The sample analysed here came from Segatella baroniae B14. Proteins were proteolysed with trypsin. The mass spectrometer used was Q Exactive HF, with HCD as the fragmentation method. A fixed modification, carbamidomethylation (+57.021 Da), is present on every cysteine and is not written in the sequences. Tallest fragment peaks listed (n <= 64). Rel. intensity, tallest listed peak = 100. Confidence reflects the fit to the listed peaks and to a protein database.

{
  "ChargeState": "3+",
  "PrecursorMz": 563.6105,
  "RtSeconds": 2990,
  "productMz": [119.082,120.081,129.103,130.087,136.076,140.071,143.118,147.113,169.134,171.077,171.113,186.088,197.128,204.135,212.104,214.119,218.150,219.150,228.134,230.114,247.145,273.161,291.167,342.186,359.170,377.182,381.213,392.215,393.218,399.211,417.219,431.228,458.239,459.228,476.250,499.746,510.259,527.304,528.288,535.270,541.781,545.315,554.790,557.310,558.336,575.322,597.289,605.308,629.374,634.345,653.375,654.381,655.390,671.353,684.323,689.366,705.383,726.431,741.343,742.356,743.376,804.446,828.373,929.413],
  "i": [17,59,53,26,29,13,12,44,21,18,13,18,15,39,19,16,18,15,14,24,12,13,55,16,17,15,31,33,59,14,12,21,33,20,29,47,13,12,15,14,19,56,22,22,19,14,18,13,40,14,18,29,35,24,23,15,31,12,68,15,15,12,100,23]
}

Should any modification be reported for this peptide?
No, none to report.

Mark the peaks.
y1 +K = 147.113, y2 +A = 218.150, y3 +Y = 381.213, y4 +E = 510.259, y5 +S = 597.289, y6 +S = 684.323, y7 +G = 741.343, y8 +S = 828.373, y9 +T = 929.413, b2 +QT = 230.114, b3 +F = 377.182, b4 +V = 476.250, b5 +V = 575.322, b6 +N = 689.366, y1-H2O = 129.103, y1-NH3 = 130.087, b2-H2O = 212.104, b3-H2O = 359.170, b4-H2O = 458.239, b4-NH3 = 459.228, b5-H2O = 557.310, b6-H2O = 671.353, b7-NH3 = 743.376, NA internal = 186.088, VN internal = 214.119, FV-CO internal = 219.150, FV internal = 247.145, imm. F = 120.081, imm. Y = 136.076

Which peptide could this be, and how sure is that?
* QTFVVNATSGSSEYAK	very strong